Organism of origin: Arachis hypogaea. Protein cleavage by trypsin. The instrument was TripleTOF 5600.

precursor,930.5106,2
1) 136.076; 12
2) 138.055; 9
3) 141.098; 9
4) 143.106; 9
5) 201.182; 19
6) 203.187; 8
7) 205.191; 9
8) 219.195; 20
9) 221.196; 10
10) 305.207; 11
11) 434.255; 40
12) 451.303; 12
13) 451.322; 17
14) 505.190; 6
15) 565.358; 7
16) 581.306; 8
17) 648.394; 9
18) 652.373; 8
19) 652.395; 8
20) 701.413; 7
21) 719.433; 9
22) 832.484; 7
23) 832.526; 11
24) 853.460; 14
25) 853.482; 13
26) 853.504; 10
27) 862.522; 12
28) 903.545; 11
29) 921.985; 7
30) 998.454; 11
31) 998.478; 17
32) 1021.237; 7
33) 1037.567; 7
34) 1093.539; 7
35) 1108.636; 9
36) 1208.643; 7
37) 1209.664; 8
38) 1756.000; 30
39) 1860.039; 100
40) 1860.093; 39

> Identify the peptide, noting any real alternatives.
[+304.2054]-EFASMQPLSNK[+304.2054] (very high, 99%)

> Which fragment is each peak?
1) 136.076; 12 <?>
2) 138.055; 9 <?>
3) 141.098; 9 <?>
4) 143.106; 9 <?>
5) 201.182; 19 <?>
6) 203.187; 8 <?>
7) 205.191; 9 <?>
8) 219.195; 20 <?>
9) 221.196; 10 <?>
10) 305.207; 11 <?>
11) 434.255; 40 <b1>
12) 451.303; 12 <?>
13) 451.322; 17 <y1>
14) 505.190; 6 <?>
15) 565.358; 7 <y2>
16) 581.306; 8 <?>
17) 648.394; 9 <?>
18) 652.373; 8 <b3>
19) 652.395; 8 <y3>
20) 701.413; 7 <?>
21) 719.433; 9 <?>
22) 832.484; 7 <?>
23) 832.526; 11 <?>
24) 853.460; 14 <?>
25) 853.482; 13 <?>
26) 853.504; 10 <?>
27) 862.522; 12 <y5>
28) 903.545; 11 <?>
29) 921.985; 7 <parent-NH3^2>
30) 998.454; 11 <?>
31) 998.478; 17 <b6>
32) 1021.237; 7 <?>
33) 1037.567; 7 <?>
34) 1093.539; 7 <?>
35) 1108.636; 9 <?>
36) 1208.643; 7 <b8>
37) 1209.664; 8 <?>
38) 1756.000; 30 <?>
39) 1860.039; 100 <?>
40) 1860.093; 39 <?>

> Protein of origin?
Hyaluronan/mRNA-binding protein domain-containing protein (Ahy_A04g017818, A0A445DC77), residues 270 to 280 (not unique: other genes encoding it, 1).